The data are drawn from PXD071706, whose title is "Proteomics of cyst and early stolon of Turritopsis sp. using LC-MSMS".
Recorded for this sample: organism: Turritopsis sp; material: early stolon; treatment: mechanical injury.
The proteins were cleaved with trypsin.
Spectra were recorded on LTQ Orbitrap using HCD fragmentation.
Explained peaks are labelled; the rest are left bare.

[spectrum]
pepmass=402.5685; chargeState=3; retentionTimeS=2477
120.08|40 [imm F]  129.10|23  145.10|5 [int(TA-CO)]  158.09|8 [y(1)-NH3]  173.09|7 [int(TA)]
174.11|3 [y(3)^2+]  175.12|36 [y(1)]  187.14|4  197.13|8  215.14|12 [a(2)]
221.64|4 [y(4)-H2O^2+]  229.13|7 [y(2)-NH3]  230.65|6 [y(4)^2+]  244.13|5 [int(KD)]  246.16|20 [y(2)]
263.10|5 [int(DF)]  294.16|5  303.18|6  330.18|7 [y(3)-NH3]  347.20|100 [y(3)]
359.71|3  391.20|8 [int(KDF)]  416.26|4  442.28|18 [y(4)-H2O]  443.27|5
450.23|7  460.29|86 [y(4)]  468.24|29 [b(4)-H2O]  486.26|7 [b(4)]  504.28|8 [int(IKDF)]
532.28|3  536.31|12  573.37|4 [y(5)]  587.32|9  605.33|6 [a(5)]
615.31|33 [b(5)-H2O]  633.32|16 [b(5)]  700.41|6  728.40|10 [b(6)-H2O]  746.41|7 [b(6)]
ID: EIKDFLLTAR (prob. 99%)
Modifications: none
Molecular formula: C55H92N14O16
Theoretical neutral mass: 1204.6816 Da
Backbone bonds with an ion: 6 of 9
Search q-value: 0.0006